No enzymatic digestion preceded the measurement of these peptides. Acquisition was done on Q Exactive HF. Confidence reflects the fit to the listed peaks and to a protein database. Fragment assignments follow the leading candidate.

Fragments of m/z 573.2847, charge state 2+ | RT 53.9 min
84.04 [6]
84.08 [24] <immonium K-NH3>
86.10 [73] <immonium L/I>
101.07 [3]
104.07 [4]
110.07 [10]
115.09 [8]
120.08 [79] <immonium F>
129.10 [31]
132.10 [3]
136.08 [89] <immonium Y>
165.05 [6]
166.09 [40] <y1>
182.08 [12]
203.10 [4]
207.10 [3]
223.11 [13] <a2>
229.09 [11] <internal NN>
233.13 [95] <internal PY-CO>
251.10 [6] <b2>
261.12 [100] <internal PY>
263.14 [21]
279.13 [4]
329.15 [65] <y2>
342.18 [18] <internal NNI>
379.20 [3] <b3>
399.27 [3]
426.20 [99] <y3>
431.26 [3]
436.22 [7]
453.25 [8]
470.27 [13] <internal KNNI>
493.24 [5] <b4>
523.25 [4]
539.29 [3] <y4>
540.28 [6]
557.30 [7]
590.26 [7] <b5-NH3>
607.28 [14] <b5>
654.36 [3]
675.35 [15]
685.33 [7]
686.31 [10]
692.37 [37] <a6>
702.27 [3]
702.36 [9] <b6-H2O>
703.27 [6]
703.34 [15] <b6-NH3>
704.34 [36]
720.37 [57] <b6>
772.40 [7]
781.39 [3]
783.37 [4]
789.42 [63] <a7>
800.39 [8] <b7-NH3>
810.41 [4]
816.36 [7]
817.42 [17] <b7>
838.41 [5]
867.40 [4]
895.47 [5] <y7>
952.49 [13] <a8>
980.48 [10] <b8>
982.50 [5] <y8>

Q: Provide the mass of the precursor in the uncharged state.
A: That works out to 1144.555 Da: (m/z − 1.00728) × 2.

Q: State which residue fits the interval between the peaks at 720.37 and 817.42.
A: The separation is 97.05, consistent with proline (P) at residue mass 97.05.

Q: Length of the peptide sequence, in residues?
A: 9 residues long.

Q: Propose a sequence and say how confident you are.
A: YSKNNIPYF
Confidence: high
Also possible: none

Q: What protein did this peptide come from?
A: Ras-related protein Rab-7a (RAB7A, P51149, Homo sapiens), residues 144 to 152.

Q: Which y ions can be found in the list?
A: y1, y2, y3, y4, y7 and y8.